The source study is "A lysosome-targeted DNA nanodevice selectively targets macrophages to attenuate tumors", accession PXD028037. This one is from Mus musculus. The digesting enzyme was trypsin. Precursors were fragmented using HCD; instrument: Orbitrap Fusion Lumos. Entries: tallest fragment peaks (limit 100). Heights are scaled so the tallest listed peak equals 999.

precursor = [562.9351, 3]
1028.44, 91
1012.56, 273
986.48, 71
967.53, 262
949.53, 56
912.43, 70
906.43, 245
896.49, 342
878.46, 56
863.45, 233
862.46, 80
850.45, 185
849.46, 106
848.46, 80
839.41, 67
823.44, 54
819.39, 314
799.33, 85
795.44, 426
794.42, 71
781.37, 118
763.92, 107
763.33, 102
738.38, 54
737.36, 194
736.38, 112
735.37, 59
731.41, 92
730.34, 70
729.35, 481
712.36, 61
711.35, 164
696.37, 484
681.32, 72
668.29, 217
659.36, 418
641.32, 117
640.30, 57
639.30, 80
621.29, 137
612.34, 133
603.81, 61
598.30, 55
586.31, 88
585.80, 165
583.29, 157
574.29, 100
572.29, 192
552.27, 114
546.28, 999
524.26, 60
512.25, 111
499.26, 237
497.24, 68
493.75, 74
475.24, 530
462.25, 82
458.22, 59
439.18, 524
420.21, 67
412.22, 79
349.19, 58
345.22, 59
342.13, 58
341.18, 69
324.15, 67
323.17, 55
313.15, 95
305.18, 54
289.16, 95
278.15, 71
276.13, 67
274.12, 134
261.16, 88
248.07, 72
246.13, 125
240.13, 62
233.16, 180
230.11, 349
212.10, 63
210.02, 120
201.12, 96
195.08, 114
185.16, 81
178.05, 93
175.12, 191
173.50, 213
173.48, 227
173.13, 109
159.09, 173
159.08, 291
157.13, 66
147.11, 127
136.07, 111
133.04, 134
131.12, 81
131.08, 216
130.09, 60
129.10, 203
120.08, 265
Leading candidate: TQPPEDISC(cam)IAWNR
Reliability: very strong
Alternative assignments: -
Modified residues: carbamidomethylation on C9 | Theoretical neutral mass: 1685.7832 Da | Intensity explained: 35% | Protein: Protein transport protein Sec31A (Sec31a, Q3UPL0) | Species: Mus musculus | Order not shown by the fragments: T1-Q2, P3-D6
Annotated peaks: 175.12 is y1; 289.16 is y2; 475.24 is y3; 546.28 is y4; 659.36 is y5; 819.39 is y6; 906.43 is y7; 729.35 is y12^2+; 230.11 is b2; 668.29 is b6; 781.37 is b7; 1028.44 is b9; 458.22 is y3-NH3; 212.10 is b2-H2O; 640.30 is a6; 323.17 is QPP internal; 324.15 is PPE internal; 342.13 is PED internal; 439.18 is PPED internal; 639.30 is PPEDIS internal; 133.04 is immonium C(cam); 159.09 is immonium W